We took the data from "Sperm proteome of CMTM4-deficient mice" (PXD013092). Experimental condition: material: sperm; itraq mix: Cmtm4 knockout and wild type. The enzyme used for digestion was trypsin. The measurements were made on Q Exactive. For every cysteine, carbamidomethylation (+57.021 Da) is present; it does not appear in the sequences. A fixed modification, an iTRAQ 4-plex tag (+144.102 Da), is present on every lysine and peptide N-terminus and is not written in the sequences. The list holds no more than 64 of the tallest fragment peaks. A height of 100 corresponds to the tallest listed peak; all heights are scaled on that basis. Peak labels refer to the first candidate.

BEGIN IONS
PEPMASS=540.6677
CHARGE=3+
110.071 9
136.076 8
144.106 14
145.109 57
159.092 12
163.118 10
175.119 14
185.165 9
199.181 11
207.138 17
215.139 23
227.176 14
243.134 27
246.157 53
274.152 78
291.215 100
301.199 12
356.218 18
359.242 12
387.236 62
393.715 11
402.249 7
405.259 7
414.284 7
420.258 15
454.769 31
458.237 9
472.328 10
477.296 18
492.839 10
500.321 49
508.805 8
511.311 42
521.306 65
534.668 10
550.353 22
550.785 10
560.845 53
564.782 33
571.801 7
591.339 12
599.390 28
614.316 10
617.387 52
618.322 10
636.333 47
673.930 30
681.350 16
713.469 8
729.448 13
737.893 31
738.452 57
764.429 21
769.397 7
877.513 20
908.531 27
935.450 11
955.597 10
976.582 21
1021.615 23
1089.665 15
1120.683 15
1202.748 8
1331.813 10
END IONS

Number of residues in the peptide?
10 residues.

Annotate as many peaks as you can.
cleaved tag 145.109 | int II-CO 199.181 | int II 227.176 | a1 246.157 | b1 274.152 | y1 291.215 | a2 359.242 | b2 387.236 | y2-H2O 402.249 | y2 420.258 | y5(2+) 454.769 | a3 472.328 | b6(2+) 492.839 | b3 500.321 | y6(2+) 511.311 | y3 521.306 | precursor-H2O(3+) 534.668 | b7(2+) 550.353 | y7(2+) 560.845 | b4 599.390 | y8(2+) 617.387 | y4-H2O 618.322 | y4 636.333 | y9(2+) 673.930 | y5 908.531 | y6 1021.615 | y7 1120.683

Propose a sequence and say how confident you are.
EIIVIKDTEK
Reliability: 99%

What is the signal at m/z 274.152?
Peak at m/z 274.152, assigned b1: the first residue (E), charge 1+.

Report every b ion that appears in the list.
b1, b2, b3, b4, b6 and b7.

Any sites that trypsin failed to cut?
1, after K6.